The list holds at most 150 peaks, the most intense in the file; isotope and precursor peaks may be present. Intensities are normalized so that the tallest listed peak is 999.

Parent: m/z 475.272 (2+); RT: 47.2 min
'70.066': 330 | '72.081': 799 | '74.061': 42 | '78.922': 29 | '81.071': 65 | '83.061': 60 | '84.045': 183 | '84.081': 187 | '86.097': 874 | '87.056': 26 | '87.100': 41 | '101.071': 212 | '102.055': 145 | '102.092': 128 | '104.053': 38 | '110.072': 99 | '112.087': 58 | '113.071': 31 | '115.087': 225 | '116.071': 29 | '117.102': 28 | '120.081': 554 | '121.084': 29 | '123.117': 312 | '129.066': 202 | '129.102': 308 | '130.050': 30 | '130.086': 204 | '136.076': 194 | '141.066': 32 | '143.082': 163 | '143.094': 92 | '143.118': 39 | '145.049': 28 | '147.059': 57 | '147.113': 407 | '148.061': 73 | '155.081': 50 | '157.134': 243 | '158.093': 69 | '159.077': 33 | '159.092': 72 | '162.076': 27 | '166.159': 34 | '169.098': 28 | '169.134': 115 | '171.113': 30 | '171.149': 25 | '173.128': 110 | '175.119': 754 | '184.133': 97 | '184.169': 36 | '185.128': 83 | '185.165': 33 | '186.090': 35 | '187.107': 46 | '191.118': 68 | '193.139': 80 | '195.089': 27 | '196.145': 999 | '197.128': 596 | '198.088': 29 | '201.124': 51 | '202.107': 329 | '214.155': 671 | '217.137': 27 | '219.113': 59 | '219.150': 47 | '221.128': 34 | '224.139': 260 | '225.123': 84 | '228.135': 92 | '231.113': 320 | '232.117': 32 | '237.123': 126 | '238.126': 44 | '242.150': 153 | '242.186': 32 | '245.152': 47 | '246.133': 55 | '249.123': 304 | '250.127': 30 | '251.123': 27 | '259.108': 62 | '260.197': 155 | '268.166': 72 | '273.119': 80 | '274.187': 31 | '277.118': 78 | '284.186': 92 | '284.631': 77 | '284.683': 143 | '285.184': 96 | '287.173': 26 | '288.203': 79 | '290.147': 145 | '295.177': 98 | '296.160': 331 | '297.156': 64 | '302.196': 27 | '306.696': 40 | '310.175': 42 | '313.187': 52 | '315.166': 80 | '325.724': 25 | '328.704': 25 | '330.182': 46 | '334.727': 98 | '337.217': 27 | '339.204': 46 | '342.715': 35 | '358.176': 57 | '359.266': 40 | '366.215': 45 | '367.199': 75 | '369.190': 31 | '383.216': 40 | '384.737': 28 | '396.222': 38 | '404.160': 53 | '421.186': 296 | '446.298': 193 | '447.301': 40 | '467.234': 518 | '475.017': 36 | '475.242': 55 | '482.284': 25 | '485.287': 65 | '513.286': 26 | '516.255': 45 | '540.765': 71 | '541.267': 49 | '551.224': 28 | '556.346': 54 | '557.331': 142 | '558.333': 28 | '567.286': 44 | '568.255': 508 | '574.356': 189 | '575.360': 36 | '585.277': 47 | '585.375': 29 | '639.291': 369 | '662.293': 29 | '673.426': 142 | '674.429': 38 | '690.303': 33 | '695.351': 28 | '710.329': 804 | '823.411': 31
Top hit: EFVQSVIK
Conf.: confident, 99%
Close rivals: none
Chemical formula: C44H72N10O13; Cleavages seen: 6 of 7; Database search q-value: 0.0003; From protein: Serine/threonine-protein kinase CTR1 (Esi_0280_0012, D7FUV9); Protein's organism: Ectocarpus siliculosus; Stretches of unproven order: E1-F2
Peak labels: 72.081: immonium V; 84.045: immonium E-H2O; 84.081: immonium K-NH3; 86.097: immonium L/I; 87.100: immonium L/I 13C; 101.071: immonium Q; 102.055: a1; 120.081: immonium F; 121.084: immonium F 13C; 129.102: y1-H2O; 130.086: y1-NH3; 147.113: y1; 242.186: y2-H2O; 249.123: a2; 250.127: a2 13C; 259.108: b2-H2O; 260.197: y2; 277.118: b2; 297.156: internal VQS-H2O; 315.166: internal VQS; 328.704: y6-NH3++; 337.217: y6++; 358.176: b3-H2O; 359.266: y3; 446.298: y4; 447.301: y4 13C; 556.346: y5-H2O; 557.331: y5-NH3; 558.333: y5-NH3 13C; 574.356: y5; 575.360: y5 13C; 673.426: y6; 674.429: y6 13C
Probable co-eluting peptide: QIAAFMDR/2 at m/z 476.24, with 175.119: y1; 242.150: b2; 290.147: y2; 313.187: b3; 421.186: y3; 568.255: y4; 639.291: y5; 710.329: y6; 823.411: y7

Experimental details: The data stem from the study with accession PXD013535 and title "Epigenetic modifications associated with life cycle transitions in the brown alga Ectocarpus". This sample is of Ectocarpus siliculosus origin. The sample: strain: Ec32; material: histones from isolated nuclei; extract: acid-extracted histones, SDS-PAGE gel band, protease digest. The sample was digested using trypsin. Fragmentation was carried out by HCD, with Q Exactive HF-X as the instrument.